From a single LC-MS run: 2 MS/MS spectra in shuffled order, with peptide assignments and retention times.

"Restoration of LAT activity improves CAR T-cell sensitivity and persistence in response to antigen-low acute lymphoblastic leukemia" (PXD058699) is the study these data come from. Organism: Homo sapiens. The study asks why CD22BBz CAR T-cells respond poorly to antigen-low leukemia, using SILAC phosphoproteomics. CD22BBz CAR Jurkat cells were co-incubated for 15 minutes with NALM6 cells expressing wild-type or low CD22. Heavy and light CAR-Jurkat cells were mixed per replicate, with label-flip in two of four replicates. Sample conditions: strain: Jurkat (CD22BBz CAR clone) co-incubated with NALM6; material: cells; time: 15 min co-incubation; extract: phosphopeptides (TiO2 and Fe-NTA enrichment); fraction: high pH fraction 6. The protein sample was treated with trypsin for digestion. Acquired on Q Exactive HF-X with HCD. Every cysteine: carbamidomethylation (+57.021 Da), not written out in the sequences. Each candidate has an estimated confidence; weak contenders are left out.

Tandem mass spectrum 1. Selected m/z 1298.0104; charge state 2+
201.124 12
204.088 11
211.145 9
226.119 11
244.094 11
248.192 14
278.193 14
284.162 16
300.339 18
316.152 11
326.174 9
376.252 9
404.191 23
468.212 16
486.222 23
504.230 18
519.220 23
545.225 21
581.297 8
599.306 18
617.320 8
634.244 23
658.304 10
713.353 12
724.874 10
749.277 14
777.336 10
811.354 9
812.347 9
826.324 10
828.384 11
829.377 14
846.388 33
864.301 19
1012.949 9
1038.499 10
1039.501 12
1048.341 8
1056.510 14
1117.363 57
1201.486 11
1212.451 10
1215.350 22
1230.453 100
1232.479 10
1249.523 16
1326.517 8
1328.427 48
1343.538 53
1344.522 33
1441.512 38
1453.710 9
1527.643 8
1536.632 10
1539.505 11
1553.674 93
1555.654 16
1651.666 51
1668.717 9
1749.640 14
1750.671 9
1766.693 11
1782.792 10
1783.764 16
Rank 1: TSLSDLNDPIILS[Phospho]S[Phospho]DDDDDNDR (0.99)
Peak annotations:
y3	404.191
y4	519.220
y5	634.244
y6	749.277
y7	864.301
y12	1539.505
y14	1749.640
b5	504.230
b6	617.320
b8	846.388
b10	1056.510
y9-98	1048.341
y10-98	1215.350
y11-98	1328.427
y12-98	1441.512
y14-98	1651.666
y14-98^2	826.324
y15-98	1766.693
b3-18	284.162
b5-18	486.222
b6-18	599.306
b7-18	713.353
b8-18	828.384
b8-17	829.377
b10-18	1038.499
b10-17	1039.501
int SL	201.124
int PI	211.145
int LSD	316.152
int DPI	326.174
Retention time: 112.3 min

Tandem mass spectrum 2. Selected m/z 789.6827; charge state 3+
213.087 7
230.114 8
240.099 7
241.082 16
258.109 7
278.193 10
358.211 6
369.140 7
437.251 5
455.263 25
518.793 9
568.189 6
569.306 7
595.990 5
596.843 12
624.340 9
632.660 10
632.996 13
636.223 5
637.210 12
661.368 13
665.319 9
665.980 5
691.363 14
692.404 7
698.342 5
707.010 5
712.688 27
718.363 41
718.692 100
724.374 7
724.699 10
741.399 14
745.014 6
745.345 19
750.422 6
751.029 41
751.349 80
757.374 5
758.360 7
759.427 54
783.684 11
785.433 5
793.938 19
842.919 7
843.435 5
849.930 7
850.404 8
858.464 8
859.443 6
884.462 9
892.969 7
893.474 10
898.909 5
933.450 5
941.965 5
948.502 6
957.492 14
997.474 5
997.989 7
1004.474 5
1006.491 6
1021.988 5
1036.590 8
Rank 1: QEES[Phospho]ES[Phospho]PVERPLKENPPNK (0.99)
Peak annotations:
y3	358.211
y4	455.263
y5	569.306
y6	698.342
y9	1036.590
y9^2	518.793
y10^2	596.843
y11^2	661.368
y13^2	759.427
y14^2	842.919
b2	258.109
y4-18	437.251
y13-18^2	750.422
y14-98^2	793.938
y15-98^2	858.464
y16-98^2	941.965
y17-98^2	1006.491
b2-18	240.099
b2-17	241.082
b3-18	369.140
a2	230.114
prec-18^3	783.684
Retention time: 42.3 min